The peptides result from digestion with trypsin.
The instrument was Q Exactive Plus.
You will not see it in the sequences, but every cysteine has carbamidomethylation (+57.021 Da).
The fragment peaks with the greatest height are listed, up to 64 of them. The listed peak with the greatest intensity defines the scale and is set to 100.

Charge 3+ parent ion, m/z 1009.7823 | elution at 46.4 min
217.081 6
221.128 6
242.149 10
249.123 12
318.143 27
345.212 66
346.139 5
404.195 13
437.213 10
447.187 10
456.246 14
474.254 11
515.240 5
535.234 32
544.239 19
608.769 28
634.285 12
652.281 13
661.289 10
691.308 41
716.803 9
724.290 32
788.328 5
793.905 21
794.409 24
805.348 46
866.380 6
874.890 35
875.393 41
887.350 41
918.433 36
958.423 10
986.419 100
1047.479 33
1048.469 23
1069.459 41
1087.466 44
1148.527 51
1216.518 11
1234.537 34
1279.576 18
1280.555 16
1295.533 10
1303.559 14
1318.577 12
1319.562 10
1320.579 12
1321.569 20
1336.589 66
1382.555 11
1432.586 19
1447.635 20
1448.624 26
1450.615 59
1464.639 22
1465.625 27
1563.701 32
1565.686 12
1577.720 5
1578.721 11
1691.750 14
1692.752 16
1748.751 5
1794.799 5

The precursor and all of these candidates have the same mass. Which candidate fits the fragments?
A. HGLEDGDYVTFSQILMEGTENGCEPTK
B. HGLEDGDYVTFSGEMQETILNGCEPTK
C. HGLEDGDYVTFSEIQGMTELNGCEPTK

Best fit: C
Ion types: b and y; matched: 17 for A, 15 for B and 26 for C.

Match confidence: 0.99
Assignments:
986.419  b_9
1336.589  y_12
345.212  y_3
1450.615  b_13
1148.527  y_10
805.348  y_7
1087.466  b_10
887.350  b_8
691.308  y_6
875.393  b_16 2+ isotope
1069.459  b_10-H2O
918.433  y_8
874.890  b_16 2+
1234.537  b_11
1047.479  y_9
535.234  b_10-H2O 2+
1563.701  b_14
724.290  b_7
608.769  b_11-H2O 2+
1464.639  y_13
1321.569  b_12
1447.635  y_13-NH3
544.239  b_10 2+
1432.586  b_13-H2O
1279.576  y_11
1692.752  b_15 isotope
1691.750  b_15
1303.559  b_12-H2O
456.246  y_4-H2O
652.281  b_12-H2O 2+
1318.577  y_12-H2O
249.123  internal TF
634.285  y_5
474.254  y_4
1216.518  b_11-H2O
1319.562  y_12-NH3
661.289  b_12 2+
242.149  internal IQ
437.213  b_4
958.423  a_9
716.803  b_13-H2O 2+
221.128  internal TF-CO
217.081  internal SE
866.380  b_16-NH3 2+
1577.720  y_14
1748.751  b_16
788.328  y_7-NH3
515.240  y_9-H2O 2+